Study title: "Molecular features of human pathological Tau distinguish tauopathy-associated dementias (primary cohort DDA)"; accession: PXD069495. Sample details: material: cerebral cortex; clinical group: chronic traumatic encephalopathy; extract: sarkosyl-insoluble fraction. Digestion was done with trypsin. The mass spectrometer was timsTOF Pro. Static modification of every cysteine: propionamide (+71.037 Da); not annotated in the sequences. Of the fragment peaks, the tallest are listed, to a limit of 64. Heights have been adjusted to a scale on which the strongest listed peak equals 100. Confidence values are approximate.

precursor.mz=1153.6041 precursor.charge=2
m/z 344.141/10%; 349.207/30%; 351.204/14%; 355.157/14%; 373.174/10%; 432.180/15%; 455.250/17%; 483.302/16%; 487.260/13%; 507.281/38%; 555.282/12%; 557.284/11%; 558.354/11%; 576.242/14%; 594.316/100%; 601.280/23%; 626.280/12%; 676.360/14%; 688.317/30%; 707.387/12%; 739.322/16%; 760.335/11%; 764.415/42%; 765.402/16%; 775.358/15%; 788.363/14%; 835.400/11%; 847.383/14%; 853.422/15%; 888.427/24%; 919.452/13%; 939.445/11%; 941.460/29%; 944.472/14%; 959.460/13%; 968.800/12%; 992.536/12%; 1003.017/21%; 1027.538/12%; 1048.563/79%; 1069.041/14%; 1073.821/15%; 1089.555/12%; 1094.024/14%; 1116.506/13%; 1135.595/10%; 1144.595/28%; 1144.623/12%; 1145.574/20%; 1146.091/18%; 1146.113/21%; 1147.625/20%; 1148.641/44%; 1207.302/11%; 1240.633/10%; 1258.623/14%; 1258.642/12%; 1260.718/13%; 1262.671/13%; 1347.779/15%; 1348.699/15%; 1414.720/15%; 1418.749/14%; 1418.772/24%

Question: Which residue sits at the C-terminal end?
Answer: K, that is, lysine.

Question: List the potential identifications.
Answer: LGSDLDSSLASLVGNLGISGTTTK
Estimated probability: 99%

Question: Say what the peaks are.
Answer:
349.207 → y3
355.157 → b4-H2O
373.174 → b4
507.281 → y5
594.316 → y6
601.280 → b6
688.317 → b7
707.387 → y7
764.415 → y8
775.358 → b8
888.427 → b9
941.460 → b10-H2O
959.460 → b10
1048.563 → y11
1144.595 → precursor-H2O++
1147.625 → y12
1240.633 → b13-H2O
1258.642 → b13
1260.718 → y13
1418.772 → y15

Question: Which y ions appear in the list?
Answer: y3, y5, y6, y7, y8, y11, y12, y13 and y15.

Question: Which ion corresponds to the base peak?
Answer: Ion: y6. m/z: 594.316. Corresponds to the last 6 residues (SGTTTK), charge 1+.

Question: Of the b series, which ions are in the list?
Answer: b4, b6, b7, b8, b9, b10 and b13.

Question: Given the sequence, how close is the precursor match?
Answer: The expected m/z is 1153.6079, making the error -3.3 ppm.